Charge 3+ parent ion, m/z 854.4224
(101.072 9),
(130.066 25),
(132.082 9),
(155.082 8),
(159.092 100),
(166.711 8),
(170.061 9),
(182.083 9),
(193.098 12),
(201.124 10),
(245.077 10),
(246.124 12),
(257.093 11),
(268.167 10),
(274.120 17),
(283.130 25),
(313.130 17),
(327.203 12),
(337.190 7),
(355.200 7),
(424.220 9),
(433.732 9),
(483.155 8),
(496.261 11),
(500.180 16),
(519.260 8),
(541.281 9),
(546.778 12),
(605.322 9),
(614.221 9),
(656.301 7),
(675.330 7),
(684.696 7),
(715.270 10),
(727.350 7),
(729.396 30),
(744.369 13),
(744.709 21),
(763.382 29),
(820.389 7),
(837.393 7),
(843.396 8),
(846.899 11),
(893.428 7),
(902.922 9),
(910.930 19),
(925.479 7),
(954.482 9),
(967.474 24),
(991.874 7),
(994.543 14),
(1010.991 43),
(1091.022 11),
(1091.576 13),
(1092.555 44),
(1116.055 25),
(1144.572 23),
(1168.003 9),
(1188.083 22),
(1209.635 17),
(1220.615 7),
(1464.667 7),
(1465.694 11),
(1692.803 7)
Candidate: WSGPLSLQEVDEQPQ[Deamidated]HPLHVTY
How sure: almost certain, 98%
Chemical formula: C116H169N29O37
Mass error: +8.6 ppm
Bond coverage: 16 of 21
Protein match: Phosphatidylethanolamine-binding protein 1 (PEBP1, P30086)
Location: 8-29
Peaks accounted for: 101.072 [Q immonium]; 155.082 [int(GP)]; 159.092 [W immonium]; 182.083 [y1]; 201.124 [int(LS)]; 245.077 [int(DE)]; 246.124 [a2]; 268.167 [int(GPL)]; 274.120 [b2]; 283.130 [y2]; 313.130 [b3-H2O]; 355.200 [int(SGPL)]; 433.732 [y7²⁺]; 519.260 [y4]; 541.281 [b5]; 546.778 [y9²⁺]; 675.330 [y11²⁺]; 729.396 [y6]; 763.382 [y20³⁺]; 846.899 [y14²⁺]; 910.930 [y15²⁺]; 967.474 [y16²⁺]; 1010.991 [y17²⁺]; 1092.555 [y9]; 1116.055 [y19²⁺]; 1144.572 [y20²⁺]; 1188.083 [y21²⁺]; 1220.615 [y10]; 1464.667 [y12]; 1692.803 [y14]

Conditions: Sample organism: Homo sapiens. Sample conditions: clinical group: histologically normal; time: adult; material: heart; extract: basic reversed-phase peptide fractionation; method: basic reversed-phase fractionation, LTQ Orbitrap Velos; fraction: 12. The experiment used HCD for fragmentation.